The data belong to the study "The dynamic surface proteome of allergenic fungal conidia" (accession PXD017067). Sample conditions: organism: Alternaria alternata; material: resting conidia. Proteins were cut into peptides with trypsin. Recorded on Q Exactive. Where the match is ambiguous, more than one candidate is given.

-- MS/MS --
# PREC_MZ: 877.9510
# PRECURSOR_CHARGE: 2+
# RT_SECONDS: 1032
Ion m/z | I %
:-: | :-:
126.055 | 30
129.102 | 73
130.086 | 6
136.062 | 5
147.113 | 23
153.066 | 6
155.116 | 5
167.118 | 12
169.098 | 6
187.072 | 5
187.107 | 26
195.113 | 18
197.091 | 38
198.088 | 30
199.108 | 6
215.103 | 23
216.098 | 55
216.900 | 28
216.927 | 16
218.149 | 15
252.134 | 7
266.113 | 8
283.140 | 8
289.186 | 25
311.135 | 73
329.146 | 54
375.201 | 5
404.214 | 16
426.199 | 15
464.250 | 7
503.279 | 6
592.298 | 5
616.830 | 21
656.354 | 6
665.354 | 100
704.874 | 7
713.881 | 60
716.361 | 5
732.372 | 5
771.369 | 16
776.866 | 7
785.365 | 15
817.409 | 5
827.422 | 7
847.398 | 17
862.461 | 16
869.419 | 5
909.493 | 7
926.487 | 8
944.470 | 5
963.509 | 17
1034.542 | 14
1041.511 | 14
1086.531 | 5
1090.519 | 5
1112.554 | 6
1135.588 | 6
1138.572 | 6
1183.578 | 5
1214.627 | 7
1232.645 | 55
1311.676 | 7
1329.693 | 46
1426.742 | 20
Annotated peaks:
147.113: y1
218.149: y2
289.186: y3
404.214: y4
503.279: y5
862.461: y9
963.509: y10
1034.542: y11
1135.588: y12
1232.645: y13
616.830: y13^2+
1329.693: y14
665.354: y14^2+
1426.742: y15
713.881: y15^2+
215.103: b2
329.146: b3
426.199: b4
129.102: y1-H2O
130.086: y1-NH3
1214.627: y13-H2O
1311.676: y14-H2O
656.354: y14-H2O^2+
704.874: y15-H2O^2+
197.091: b2-H2O
311.135: b3-H2O
187.107: a2
167.118: internal PP-CO
187.072: internal DA
195.113: internal PP
198.088: internal TN-H2O
199.108: internal PT
216.098: internal TN
464.250: internal PPPTA
Peptide call: (ac)-ATNPPPTATGSSKVDAAK
ID confidence: 99%
Modified residues: acetylation on the N-terminus; Formula: C74H123N21O28; Share of listed intensity explained: 77%; Bonds covered: 13 of 17; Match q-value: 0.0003; Source protein: Mitochondrial carrier (AA0117_g4414, A0A177DGE3); Neutral mass: 1753.887 Da